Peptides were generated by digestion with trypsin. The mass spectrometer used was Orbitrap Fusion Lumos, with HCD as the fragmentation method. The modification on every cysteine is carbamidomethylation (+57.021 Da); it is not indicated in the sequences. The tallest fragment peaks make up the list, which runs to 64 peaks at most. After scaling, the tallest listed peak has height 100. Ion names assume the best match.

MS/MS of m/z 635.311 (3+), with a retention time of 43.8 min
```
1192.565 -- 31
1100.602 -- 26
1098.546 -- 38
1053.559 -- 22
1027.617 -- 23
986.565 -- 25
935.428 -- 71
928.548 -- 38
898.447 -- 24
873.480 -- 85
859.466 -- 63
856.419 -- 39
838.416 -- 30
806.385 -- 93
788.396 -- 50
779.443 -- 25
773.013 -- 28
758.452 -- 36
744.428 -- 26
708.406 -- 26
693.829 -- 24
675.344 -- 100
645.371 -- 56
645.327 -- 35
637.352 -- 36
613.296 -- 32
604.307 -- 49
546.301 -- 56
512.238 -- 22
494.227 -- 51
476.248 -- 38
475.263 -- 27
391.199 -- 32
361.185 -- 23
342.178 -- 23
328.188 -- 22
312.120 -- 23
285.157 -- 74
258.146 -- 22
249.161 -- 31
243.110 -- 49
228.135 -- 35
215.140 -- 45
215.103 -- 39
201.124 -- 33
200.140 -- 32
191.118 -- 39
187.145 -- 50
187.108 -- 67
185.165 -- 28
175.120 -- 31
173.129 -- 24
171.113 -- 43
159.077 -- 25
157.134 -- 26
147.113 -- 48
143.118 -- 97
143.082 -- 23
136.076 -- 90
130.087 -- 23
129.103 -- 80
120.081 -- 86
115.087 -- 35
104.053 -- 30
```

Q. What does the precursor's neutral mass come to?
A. (m/z − 1.00728) × 3 = 1902.911 Da.

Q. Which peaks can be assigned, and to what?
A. y1 +K = 147.113 | y4 +NSQ = 476.248 | y5 +Q = 604.307 | y6 +A = 675.344 | y7 +M = 806.385 | y8 +E = 935.428 | y11 +SGL = 1192.565 | y16++ = 788.396 | b2 +AA = 143.082 | b8 = 613.296 | b11 +VSG = 856.419 | b13 +LE = 1098.546 | y1-H2O = 129.103 | y1-NH3 = 130.087 | y2-NH3 = 258.146 | b4-NH3 = 312.120 | b11-H2O = 838.416 | a2 = 115.087 | int GVA = 228.135 | int AGGV = 285.157 | M immonium = 104.053

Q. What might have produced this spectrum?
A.
* AAN[+0.9840]AGGVAVSGLEMAQNSQK	strong

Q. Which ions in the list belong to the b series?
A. b2, b8, b11 and b13.